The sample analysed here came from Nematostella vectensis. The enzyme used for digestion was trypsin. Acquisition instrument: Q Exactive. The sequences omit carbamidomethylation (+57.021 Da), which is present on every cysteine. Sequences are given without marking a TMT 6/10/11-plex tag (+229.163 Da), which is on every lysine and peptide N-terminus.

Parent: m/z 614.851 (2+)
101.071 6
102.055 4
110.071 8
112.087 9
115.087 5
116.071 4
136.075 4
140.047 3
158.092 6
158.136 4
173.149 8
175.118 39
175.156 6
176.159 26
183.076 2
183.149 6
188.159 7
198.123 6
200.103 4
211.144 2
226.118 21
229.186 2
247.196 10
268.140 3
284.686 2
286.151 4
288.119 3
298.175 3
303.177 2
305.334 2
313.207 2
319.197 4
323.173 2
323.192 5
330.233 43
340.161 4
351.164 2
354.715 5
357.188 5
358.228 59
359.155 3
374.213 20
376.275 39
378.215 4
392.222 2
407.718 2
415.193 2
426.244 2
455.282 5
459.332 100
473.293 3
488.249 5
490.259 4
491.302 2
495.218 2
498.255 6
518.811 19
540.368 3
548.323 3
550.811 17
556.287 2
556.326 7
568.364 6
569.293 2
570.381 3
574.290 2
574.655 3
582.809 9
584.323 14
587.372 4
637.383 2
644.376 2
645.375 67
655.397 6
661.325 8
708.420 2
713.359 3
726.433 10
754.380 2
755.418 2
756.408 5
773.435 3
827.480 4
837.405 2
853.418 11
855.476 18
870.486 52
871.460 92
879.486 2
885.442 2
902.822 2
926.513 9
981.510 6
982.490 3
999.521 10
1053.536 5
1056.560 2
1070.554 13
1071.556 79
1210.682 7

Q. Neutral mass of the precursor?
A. The value is 1227.687 Da, the product of (m/z − 1.00728) and 2.

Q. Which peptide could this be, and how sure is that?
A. QPISAEAQR - good, 90%

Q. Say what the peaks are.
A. [(101.071, "immonium Q"), (102.055, "immonium E"), (112.087, "immonium R-NH3"), (158.092, "y1-NH3"), (175.118, "y1"), (286.151, "y2-NH3"), (288.119, "internal SAE"), (298.175, "internal PIS"), (303.177, "y2"), (330.233, "a1"), (357.188, "y3-NH3"), (358.228, "b1"), (359.155, "internal SAEA"), (374.213, "y3"), (455.282, "b2"), (498.255, "internal PISAE"), (540.368, "a3"), (556.287, "y5-H2O"), (568.364, "b3"), (569.293, "internal PISAEA"), (574.290, "y5"), (637.383, "b4-H2O"), (655.397, "b4"), (661.325, "y6"), (708.420, "b5-H2O"), (726.433, "b5"), (827.480, "a6"), (855.476, "b6"), (871.460, "y8"), (926.513, "b7")]